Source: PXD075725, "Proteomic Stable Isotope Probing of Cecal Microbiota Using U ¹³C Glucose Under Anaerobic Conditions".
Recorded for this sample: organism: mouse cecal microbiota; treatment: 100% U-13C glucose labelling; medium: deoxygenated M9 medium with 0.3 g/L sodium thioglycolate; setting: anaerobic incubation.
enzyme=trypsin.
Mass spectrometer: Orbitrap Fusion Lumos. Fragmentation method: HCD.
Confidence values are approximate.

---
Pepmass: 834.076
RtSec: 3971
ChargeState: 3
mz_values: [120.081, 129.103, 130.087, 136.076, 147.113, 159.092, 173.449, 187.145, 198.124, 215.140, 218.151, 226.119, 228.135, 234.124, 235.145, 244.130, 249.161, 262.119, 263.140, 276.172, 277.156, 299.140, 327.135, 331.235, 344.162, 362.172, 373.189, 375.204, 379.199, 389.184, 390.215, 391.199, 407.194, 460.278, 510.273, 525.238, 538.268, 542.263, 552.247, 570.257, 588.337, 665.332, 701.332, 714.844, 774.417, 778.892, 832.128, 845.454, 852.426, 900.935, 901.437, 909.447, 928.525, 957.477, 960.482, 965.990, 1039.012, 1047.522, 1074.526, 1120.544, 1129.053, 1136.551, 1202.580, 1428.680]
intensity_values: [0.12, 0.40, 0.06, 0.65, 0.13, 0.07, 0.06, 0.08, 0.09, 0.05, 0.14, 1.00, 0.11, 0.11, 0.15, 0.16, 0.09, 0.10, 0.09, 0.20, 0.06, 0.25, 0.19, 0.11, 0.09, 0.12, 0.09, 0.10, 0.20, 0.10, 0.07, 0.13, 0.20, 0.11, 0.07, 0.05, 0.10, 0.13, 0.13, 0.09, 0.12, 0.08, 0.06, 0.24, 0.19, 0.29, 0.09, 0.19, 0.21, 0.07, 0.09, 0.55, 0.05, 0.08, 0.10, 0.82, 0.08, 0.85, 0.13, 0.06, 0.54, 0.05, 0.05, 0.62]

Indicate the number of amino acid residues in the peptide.
Length: 21 residues.

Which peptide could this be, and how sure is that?
GSVYYLNFKPEQNDAWQELAK
Chance of being right: 0.99
Other candidates: n/a

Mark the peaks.
immonium F 120.081
y1-H2O 129.103
y1-NH3 130.087
immonium Y 136.076
y1 147.113
immonium W 159.092
y2 218.151
b3-H2O 226.119
int. LN 228.135
int. NF-CO 234.124
int. VY-CO 235.145
b3 244.130
int. YL-CO 249.161
int. NF 262.119
int. VY 263.140
int. FK 276.172
int. YL 277.156
int. YY-CO 299.140
int. YY 327.135
y3 331.235
int. LNF 375.204
y6-NH3^2 379.199
b4-H2O 389.184
int. NFK 390.215
int. YLN 391.199
b4 407.194
y4 460.278
int. YLNF 538.268
a5 542.263
b5-H2O 552.247
b5 570.257
y5 588.337
b6-H2O 665.332
y12^2 714.844
y6 774.417
y13^2 778.892
y7 845.454
y14^2 852.426
y15-NH3^2 900.935
y15-NH3^2 M+1 901.437
y15^2 909.447
y16-NH3^2 957.477
y8 960.482
y16^2 965.990
y17-NH3^2 1039.012
y17^2 1047.522
y9 1074.526
y18-NH3^2 1120.544
y18^2 1129.053
y10 1202.580
y12 1428.680

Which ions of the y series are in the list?
y1, y2, y3, y4, y5, y6, y7, y8, y9, y10, y12, y13, y14, y15, y16, y17 and y18.

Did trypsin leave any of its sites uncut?
Count: 0.